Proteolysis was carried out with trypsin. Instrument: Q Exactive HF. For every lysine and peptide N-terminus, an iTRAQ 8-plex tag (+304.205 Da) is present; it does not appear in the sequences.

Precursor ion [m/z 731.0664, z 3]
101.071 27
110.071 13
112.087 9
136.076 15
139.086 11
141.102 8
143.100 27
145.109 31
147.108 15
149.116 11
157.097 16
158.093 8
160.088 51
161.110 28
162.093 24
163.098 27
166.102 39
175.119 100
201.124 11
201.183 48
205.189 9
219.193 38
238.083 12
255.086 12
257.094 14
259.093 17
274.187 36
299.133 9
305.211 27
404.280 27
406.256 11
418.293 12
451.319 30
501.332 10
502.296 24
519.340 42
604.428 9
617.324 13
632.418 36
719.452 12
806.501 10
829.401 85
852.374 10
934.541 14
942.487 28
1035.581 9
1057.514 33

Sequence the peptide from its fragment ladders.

Precursor at m/z 731.0664 and 3+, hence neutral mass 2190.177 Da.

From a start of water plus a proton (19.018), the y ions read from the C-terminal end:
y1 175.119: +156.101 = R
y2 274.187: +99.068 = V
y4 502.296: +228.109 = possibly D + L/I, or E + V, or M + P (order not shown)
y5 617.324: +115.028 = D
y7 829.401: +212.077 = possibly D + P (order not shown)
y8 942.487: +113.086 = L/I
y9 1057.514: +115.027 = D
Between the last y ion and the whole peptide (MH+): 1133.67 = a stretch of undetermined residues

b series, read from the N-terminus, starting from a proton (1.007):
b1 406.256: +405.249 = T with the terminal +304.21
b2 519.340: +113.084 = L/I
b3 632.418: +113.078 = L/I
b4 719.452: +87.034 = S
b5 806.501: +87.049 = S
b6 934.541: +128.040 = Q
b7 1035.581: +101.040 = T

Between the cleavages of b 1035.581 and y 1057.514, by the precursor mass: 99.10 = V

What the steps support is TLLSSQTVDL(212.077 Da)D(228.109 Da)VR; they leave the rest open. Mass does not tell L from I, so L stands for either.

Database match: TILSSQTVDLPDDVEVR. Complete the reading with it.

212.077: PD, 212.080 by calculation
228.109: VE, 228.111 by calculation
Calculated mass 2190.169 Da; observed 2190.177 Da.

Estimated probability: 0.99
Labelled peaks: 175.119 is y1, 829.401 is y7, 519.340 is b2, 274.187 is y2, 632.418 is b3, 1057.514 is y9, 942.487 is y8, 101.071 is immonium Q, 305.211 is intact tag, 502.296 is y4, 934.541 is b6, 617.324 is y5, 719.452 is b4, 406.256 is b1, 201.124 is LS internal, 501.332 is b2-H2O, 806.501 is b5, 1035.581 is b7, 112.087 is immonium R-NH3, 604.428 is a3, 158.093 is y1-NH3